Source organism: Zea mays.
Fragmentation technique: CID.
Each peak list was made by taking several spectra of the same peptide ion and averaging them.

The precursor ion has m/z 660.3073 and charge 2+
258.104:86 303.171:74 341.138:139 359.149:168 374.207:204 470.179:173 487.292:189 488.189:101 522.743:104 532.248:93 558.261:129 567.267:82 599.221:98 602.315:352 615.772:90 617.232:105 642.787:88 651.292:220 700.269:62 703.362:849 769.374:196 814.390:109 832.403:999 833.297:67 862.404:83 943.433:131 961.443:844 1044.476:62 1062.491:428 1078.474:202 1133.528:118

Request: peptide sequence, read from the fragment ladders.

Precursor (2+) at m/z 660.3073: neutral mass 1318.600 Da.

y series (read from the C-terminus; start 19.018, water plus a proton):
y2 303.171: +284.153 = possibly Q + R
y3 374.207: +71.036 = A
y4 487.292: +113.085 = L/I
y5 602.315: +115.023 = D
y6 703.362: +101.047 = T
y7 832.403: +129.041 = E
y8 961.443: +129.040 = E
y9 1062.491: +101.048 = T
y10 1133.528: +71.037 = A
From the final y ion to the whole peptide (MH+): 186.08 = possibly W, or A + D, or E + G

b series, read from the N-terminus, beginning at a proton (1.007):
b(n) 258.104: +257.097 = possibly A + W, or E + Q
b(n) 359.149: +101.045 = T
b(n) 488.189: +129.040 = E
b(n) 617.232: +129.043 = E
b(n) 833.297: +216.065 = possibly D + T, or E + S

These steps get as far as [186.08 Da]ATEETDLA[284.153 Da], leaving the gaps open. L is written for L/I.

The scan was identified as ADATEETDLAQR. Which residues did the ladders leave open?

186.08 Da is AD, whose residues add up to 186.064.
284.153 Da is QR, whose residues add up to 284.160.
Whole peptide: calculated 1318.600 Da, measured 1318.600.

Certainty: 99%
Fragment matches: b3 at 258.104; y2 at 303.171; b4-H2O at 341.138; b4 at 359.149; y3 at 374.207; b5-H2O at 470.179; y4 at 487.292; b5 at 488.189; y9-H2O++ at 522.743; y10-H2O++ at 558.261; y10++ at 567.267; b6-H2O at 599.221; y5 at 602.315; y11-H2O++ at 615.772; b6 at 617.232; precursor-H2O++ at 651.292; b7-H2O at 700.269; y6 at 703.362; y7-H2O at 814.390; y7 at 832.403; b8 at 833.297; y8-H2O at 943.433; y8 at 961.443; y9-H2O at 1044.476; y9 at 1062.491; y10 at 1133.528